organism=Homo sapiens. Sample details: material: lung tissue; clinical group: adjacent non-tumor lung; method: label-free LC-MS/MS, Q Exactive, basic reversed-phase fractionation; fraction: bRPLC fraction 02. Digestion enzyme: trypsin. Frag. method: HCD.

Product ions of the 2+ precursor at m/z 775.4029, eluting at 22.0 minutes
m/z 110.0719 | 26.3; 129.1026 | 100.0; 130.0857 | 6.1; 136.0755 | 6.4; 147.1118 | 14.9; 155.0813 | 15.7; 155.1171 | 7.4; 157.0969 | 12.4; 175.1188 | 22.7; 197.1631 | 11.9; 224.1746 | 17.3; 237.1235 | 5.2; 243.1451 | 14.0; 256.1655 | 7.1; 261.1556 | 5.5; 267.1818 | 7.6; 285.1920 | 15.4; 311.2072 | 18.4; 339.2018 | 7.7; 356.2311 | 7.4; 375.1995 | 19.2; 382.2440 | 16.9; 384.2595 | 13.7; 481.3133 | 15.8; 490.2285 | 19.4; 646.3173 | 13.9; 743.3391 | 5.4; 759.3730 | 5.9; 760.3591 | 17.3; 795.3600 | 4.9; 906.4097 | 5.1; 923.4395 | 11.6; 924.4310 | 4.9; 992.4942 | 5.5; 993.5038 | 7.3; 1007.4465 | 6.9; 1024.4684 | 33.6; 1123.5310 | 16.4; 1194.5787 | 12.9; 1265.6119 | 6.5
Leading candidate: [Carbamyl]-KLAAVTYNGVDNNK - 0.99
Theoretical neutral mass: 1548.7896 Da
Mass error: +1.0 ppm
Backbone bonds with an ion: 10 of 13
Species: Homo sapiens
Measured neutral mass: 1548.791 Da
Stretches of unproven order: K1-L2, T6-Y7, G9-V10
Fragment annotation:
m/z 110.0719 | 26.3 = n/a; 129.1026 | 100.0 = y1-18; 130.0857 | 6.1 = y1-17; 136.0755 | 6.4 = immonium Y; 147.1118 | 14.9 = y1; 155.0813 | 15.7 = n/a; 155.1171 | 7.4 = n/a; 157.0969 | 12.4 = int. GV; 175.1188 | 22.7 = n/a; 197.1631 | 11.9 = n/a; 224.1746 | 17.3 = n/a; 237.1235 | 5.2 = n/a; 243.1451 | 14.0 = y2-18; 256.1655 | 7.1 = int. LAA; 261.1556 | 5.5 = y2; 267.1818 | 7.6 = b2-18; 285.1920 | 15.4 = b2; 311.2072 | 18.4 = n/a; 339.2018 | 7.7 = b3-17; 356.2311 | 7.4 = b3; 375.1995 | 19.2 = y3; 382.2440 | 16.9 = n/a; 384.2595 | 13.7 = n/a; 481.3133 | 15.8 = n/a; 490.2285 | 19.4 = y4; 646.3173 | 13.9 = y6; 743.3391 | 5.4 = y7-17; 759.3730 | 5.9 = n/a; 760.3591 | 17.3 = y7; 795.3600 | 4.9 = n/a; 906.4097 | 5.1 = n/a; 923.4395 | 11.6 = n/a; 924.4310 | 4.9 = n/a; 992.4942 | 5.5 = n/a; 993.5038 | 7.3 = n/a; 1007.4465 | 6.9 = y9-17; 1024.4684 | 33.6 = y9; 1123.5310 | 16.4 = y10; 1194.5787 | 12.9 = y11; 1265.6119 | 6.5 = y12